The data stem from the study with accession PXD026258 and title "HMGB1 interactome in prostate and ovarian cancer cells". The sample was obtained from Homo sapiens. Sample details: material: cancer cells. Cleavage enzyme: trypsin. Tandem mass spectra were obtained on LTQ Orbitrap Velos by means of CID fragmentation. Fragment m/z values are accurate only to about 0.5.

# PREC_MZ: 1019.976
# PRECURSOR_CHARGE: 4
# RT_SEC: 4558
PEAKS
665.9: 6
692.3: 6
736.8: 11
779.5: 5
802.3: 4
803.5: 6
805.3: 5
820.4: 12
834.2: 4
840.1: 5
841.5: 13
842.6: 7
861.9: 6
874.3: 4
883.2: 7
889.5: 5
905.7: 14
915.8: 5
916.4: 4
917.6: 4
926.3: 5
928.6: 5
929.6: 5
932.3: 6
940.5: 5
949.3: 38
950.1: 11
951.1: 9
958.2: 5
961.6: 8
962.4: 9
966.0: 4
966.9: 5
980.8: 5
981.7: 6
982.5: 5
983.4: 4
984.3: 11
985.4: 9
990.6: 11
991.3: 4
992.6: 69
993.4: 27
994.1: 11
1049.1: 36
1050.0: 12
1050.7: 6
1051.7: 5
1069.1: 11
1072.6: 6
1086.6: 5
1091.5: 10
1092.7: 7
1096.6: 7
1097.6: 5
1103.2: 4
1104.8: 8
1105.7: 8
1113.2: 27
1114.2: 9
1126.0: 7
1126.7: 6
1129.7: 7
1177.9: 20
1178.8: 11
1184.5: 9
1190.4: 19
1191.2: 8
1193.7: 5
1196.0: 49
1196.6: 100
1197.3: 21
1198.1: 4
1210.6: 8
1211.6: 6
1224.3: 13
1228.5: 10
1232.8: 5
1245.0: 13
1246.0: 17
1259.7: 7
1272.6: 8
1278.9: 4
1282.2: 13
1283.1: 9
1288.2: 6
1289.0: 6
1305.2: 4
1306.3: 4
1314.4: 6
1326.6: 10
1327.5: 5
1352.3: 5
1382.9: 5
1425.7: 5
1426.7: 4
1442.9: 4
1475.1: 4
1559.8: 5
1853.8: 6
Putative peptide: VDEFPLCGHMVSDEYEQLSSEALEAARICANKYMVK selected as M+1, less likely, 15%; else VDEFPLCGHMVSDEYEQLSSEALEAARICAN[+0.9840]KYMVK, less likely, 15%; else another sequence or form, more likely than not, 70%
Observed mass: 4075.875 Da (M+1 peak)
Annotation, taking the likeliest candidate:
905.7 y16^2
949.3 y17^2
992.6 y18^2
1049.1 y19^2
1113.2 y20^2
1177.9 y21^2
1196.0 y32^3
1245.0 y33^3
1326.6 y35^3
1228.5 b11
1559.8 b14
990.6 b17^2
1210.6 b11-18
1211.6 b11-18+i